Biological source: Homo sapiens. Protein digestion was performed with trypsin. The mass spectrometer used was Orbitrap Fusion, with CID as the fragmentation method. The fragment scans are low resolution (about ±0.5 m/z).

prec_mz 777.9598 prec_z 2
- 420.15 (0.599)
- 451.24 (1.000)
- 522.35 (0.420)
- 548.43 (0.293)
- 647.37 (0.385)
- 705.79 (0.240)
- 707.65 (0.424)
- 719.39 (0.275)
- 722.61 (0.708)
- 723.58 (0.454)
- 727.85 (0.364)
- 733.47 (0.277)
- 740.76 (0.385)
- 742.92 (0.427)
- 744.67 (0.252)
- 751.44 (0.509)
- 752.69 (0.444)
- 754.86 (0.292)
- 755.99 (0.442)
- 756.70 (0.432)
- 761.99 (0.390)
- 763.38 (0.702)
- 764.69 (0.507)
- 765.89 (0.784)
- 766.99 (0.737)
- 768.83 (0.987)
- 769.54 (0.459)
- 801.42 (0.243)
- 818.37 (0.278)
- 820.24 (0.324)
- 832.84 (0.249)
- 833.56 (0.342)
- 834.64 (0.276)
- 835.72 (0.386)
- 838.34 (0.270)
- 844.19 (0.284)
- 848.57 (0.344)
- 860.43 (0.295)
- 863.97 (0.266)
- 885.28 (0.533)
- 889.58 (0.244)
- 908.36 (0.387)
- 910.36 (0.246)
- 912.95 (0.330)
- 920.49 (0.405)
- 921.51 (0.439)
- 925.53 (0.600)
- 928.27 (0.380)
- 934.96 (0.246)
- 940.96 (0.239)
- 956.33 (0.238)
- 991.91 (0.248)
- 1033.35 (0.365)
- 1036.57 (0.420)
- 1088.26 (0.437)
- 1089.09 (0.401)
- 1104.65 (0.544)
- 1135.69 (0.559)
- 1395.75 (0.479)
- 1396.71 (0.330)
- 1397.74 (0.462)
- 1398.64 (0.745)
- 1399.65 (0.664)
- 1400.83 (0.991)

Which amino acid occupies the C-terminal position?
Lysine, written K.

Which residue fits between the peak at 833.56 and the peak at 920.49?
The step is 86.93; serine (S) has residue mass 87.03 and matches it.

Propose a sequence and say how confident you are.
[TMTpro]-DVAGWSLAK[TMTpro]
Probability: 99%

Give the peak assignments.
451.24 (y1 +K[TMTpro]); 522.35 (y2 +A); 722.61 (y4 +SL); 908.36 (y5 +W); 1036.57 (y7 +AG); 1135.69 (y8 +V); 420.15 (b1 +[TMTpro]-D); 647.37 (b4 +VAG); 833.56 (b5 +W); 920.49 (b6 +S); 1104.65 (b8 +LA); 768.83 (precursor-H2O^2)

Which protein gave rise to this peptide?
Microtubule cross-linking factor 2 (MTCL2, O94964), residues 41 to 49.

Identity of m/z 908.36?
The peak at m/z 908.36 belongs to y5, i.e. the last 5 residues (WSLAK), charge 1+.

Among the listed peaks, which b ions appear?
b1, b4, b5, b6 and b8.

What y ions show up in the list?
y1, y2, y4, y5, y7 and y8.